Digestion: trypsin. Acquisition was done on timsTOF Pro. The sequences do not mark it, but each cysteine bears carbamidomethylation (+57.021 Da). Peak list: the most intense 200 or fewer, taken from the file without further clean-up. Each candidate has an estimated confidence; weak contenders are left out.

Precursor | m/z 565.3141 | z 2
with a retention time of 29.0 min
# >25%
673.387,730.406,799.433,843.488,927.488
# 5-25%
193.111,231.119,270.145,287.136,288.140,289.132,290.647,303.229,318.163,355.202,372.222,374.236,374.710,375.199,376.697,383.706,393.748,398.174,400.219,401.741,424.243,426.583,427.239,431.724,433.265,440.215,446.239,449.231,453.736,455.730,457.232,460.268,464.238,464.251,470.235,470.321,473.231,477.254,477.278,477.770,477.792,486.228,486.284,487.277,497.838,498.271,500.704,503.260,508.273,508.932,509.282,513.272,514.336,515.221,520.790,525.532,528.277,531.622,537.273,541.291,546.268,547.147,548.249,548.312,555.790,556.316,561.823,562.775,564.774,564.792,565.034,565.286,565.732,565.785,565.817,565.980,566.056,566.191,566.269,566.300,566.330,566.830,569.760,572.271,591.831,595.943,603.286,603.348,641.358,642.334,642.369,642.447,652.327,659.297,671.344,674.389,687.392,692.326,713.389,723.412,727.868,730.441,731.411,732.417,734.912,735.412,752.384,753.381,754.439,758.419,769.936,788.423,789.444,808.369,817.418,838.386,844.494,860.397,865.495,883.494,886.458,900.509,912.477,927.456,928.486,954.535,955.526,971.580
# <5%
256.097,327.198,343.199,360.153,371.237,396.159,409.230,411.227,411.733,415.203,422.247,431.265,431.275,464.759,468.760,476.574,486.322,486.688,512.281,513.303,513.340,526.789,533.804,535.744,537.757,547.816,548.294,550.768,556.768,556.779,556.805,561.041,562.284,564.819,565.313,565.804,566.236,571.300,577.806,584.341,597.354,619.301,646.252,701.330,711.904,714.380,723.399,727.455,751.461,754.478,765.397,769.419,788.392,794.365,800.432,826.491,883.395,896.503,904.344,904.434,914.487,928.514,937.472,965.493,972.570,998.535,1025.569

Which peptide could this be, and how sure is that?
SAQLGDKVQLA, confident

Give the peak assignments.
287.136 -> b(3), 343.199 -> internal DKV, 372.222 -> a(4), 400.219 -> b(4), 422.247 -> y(8)(2+), 440.215 -> b(5)-NH3, 455.730 -> b(9)-NH3(2+), 457.232 -> b(5), 464.251 -> b(9)(2+), 477.278 -> y(9)-H2O(2+), 477.770 -> y(9)-NH3(2+), 486.284 -> y(9)(2+), 512.281 -> b(10)-NH3(2+), 520.790 -> b(10)(2+), 556.316 -> parent-H2O(2+), 556.805 -> parent-NH3(2+), 565.313 -> parent(2+), 572.271 -> b(6), 673.387 -> y(6), 674.389 -> y(6) iso1, 713.389 -> y(7)-NH3, 730.406 -> y(7), 731.411 -> y(7) iso1, 732.417 -> y(7) iso2, 799.433 -> b(8), 800.432 -> b(8) iso1, 843.488 -> y(8), 844.494 -> y(8) iso1, 927.488 -> b(9), 928.486 -> b(9) iso1, 954.535 -> y(9)-NH3, 1025.569 -> y(10)-NH3

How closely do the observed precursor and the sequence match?
Expected m/z 565.3142; deviation -0.2 ppm.

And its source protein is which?
Proproteinase E (P05805), residues 115 to 125 (not unique: other genes encoding it, 2).

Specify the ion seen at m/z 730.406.
The identity of the m/z 730.406 peak is y(7): the last 7 residues (GDKVQLA), charge 1+.

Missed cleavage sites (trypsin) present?
1: after K7.